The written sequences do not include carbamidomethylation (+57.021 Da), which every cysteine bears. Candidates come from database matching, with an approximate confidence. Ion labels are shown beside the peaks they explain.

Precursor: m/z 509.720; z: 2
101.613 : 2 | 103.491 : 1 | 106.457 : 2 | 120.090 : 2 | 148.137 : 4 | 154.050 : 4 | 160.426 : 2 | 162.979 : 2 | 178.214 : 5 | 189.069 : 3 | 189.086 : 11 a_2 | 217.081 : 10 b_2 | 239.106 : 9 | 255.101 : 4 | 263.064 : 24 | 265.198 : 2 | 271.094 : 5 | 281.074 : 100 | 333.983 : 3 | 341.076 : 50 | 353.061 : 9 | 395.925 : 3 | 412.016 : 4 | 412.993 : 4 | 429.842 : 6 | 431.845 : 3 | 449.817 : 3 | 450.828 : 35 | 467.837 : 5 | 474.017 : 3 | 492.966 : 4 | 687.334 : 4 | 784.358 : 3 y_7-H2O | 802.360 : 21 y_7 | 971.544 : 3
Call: ESGNPEEEK
Assignment confidence: 0.60

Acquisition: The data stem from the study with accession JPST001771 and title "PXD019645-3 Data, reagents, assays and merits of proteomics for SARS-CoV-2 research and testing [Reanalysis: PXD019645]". The enzyme used for digestion was trypsin. Data were collected on Orbitrap Fusion Lumos.